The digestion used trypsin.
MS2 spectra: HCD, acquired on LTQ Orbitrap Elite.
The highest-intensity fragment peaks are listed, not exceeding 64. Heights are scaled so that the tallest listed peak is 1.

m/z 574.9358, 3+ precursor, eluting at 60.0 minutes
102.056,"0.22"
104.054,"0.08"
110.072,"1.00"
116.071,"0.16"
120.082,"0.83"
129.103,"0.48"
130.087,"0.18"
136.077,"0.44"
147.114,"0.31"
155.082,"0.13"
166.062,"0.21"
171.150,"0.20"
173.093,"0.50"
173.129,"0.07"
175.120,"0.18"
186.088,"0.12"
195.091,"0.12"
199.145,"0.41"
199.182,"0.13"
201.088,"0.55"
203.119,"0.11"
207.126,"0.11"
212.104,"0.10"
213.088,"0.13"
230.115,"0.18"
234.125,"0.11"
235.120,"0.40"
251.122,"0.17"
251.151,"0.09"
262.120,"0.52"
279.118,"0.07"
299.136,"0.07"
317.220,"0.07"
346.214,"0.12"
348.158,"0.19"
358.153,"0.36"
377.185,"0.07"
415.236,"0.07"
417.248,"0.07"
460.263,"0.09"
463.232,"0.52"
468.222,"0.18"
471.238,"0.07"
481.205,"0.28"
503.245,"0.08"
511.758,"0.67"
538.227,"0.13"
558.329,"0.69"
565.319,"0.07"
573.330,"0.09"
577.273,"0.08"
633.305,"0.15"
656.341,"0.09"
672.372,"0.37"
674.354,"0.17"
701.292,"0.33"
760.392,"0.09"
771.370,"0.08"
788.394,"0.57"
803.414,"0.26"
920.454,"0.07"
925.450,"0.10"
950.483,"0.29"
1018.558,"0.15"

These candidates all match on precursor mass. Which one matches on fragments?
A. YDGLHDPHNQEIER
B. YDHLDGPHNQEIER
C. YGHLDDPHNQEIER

Answer C: YGHLDDPHNQEIER. The counts of b and y ions that match are 8 for A, 8 for B and 10 for C.

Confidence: high, 99%
Fragment assignments: 102.056 -> imm(E); 110.072 -> imm(H); 136.077 -> imm(Y); 175.120 -> y1; 358.153 -> b3; 417.248 -> y3; 463.232 -> y7++; 471.238 -> b4; 481.205 -> internal HLDD; 503.245 -> y8-NH3++; 511.758 -> y8++; 656.341 -> y5-H2O; 674.354 -> y5; 701.292 -> b6; 771.370 -> y6-NH3; 788.394 -> y6; 925.450 -> y7